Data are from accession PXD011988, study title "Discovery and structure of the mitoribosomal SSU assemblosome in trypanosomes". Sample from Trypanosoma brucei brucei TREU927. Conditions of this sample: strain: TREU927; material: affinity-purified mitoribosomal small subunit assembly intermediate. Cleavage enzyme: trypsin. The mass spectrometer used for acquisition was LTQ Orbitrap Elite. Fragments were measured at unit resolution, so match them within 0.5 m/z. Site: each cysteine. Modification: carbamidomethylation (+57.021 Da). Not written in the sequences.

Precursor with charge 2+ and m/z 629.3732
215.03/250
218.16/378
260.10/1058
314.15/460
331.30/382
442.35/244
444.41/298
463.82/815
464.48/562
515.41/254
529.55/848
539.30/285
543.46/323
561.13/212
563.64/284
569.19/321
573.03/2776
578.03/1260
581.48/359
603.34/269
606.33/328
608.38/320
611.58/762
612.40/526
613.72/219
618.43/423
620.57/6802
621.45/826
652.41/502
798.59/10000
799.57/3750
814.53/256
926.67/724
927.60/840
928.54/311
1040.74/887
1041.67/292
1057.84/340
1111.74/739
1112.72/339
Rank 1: LSMKPWALLAK (very high, 99%)
Mods: none; Calculated monoisotopic mass: 1256.7315 Da; Precursor error: +0.3 ppm; Share of listed intensity explained: 78%; Bonds covered: 9 of 10; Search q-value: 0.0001; From protein: Uncharacterized protein (Tb11.02.5670, Q384N9); Protein positions: 110-120; Organism: Trypanosoma brucei; Precursor neutral mass: 1256.732 Da; Order not fixed by the main ion series: P5-W6
Peak identities: y(2) (218.16); b(3)-H2O (314.15); y(3) (331.30); b(4)-H2O (442.35); y(4) (444.41); y(8) 2+ (463.82); y(5) (515.41); y(9) 2+ (529.55); b(5)-H2O (539.30); y(10) 2+ (573.03); p-H2O 2+ (620.57); y(7) (798.59); y(7) 13C (799.57); b(7) (814.53); y(8) (926.67); b(8) (927.60); b(8) 13C (928.54); b(9) (1040.74); b(9) 13C (1041.67); y(9) (1057.84); b(10) (1111.74); b(10) 13C (1112.72)